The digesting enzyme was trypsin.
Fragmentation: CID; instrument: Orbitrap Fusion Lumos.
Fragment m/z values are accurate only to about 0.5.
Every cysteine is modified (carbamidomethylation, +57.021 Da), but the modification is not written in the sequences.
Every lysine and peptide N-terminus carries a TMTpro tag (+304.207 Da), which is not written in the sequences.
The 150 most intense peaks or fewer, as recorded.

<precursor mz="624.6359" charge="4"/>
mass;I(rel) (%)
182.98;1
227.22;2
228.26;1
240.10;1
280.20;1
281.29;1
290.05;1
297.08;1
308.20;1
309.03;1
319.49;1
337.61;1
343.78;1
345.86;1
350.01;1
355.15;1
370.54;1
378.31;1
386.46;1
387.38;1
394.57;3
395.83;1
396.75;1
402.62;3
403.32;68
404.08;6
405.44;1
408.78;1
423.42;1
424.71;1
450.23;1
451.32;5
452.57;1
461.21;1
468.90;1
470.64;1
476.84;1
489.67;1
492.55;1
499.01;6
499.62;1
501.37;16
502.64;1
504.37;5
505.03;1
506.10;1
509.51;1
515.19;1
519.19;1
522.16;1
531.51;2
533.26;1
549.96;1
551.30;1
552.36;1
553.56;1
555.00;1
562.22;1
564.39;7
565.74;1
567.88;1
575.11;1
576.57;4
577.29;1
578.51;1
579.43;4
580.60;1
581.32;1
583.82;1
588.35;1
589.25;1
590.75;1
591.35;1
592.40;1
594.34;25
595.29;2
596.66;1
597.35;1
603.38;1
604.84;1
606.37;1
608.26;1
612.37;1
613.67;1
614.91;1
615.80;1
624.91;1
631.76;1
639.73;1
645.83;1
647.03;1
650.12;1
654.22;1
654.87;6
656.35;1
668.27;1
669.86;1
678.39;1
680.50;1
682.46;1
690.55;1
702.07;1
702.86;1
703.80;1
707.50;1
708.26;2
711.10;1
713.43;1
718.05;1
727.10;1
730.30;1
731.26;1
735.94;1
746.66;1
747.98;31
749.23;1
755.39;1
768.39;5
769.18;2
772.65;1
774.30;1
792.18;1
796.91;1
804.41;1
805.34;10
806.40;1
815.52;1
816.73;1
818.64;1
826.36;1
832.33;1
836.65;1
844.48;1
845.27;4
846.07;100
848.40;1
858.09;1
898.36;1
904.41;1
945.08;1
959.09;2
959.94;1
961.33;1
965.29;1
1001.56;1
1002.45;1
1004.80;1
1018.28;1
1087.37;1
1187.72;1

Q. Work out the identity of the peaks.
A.
y1 451.32
y2 579.43
y3 708.26
y4 805.34
y4(2+) 403.32
y6(2+) 501.37
y9(2+) 654.87
b5(2+) 594.34
b8(2+) 747.98
b10(2+) 846.07
b12(2+) 959.09
y2 iso1 580.60
y4 iso1 806.40

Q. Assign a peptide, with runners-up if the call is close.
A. VFGFKPPIPVPEQK, probability 99%

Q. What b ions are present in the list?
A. b5, b8, b10 and b12.

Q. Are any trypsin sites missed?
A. No missed cleavages.

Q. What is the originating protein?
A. Glucose 1,6-bisphosphate synthase (PGM2L1, Q6PCE3), residues 279 to 292.